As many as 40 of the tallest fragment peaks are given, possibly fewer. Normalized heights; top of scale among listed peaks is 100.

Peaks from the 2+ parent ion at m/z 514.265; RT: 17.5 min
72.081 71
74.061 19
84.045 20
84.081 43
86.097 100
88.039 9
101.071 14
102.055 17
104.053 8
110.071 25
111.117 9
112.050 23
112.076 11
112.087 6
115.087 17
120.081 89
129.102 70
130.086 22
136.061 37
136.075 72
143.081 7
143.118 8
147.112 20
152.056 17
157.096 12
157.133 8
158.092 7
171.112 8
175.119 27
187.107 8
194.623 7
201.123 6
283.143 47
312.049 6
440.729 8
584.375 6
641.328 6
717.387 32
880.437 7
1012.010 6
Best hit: FYGLDREK [probable]
Elemental formula: C47H70N12O14
Monoisotopic mass: 1026.5134 Da
Intensity explained: 62%
Cleavages seen: 3 of 7
Measured neutral mass: 1026.515 Da
Stretches of unproven order: G3-E7
Identified fragments:
147.112,y1+ +K
717.387,y6+
880.437,y7+ +Y
440.729,y7++
129.102,y1-H2O+
130.086,y1-NH3+
283.143,a2+
143.118,int GL-CO
171.112,int GL
84.045,imm E-H2O
84.081,imm K-NH3
86.097,imm L/I
88.039,imm D
102.055,imm E
112.087,imm R-NH3
120.081,imm F
136.075,imm Y

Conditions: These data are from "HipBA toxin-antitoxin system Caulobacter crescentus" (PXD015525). Sample from Caulobacter vibrioides NA1000. Sample conditions: strain: NA1000; material: cells; genotype: wild type; time: exponential phase; medium: PYE; extract: SCX fraction, IMAC phosphopeptide enrichment. The digest was prepared with trypsin. For these measurements the instrument was Q Exactive and fragmentation was done by HCD.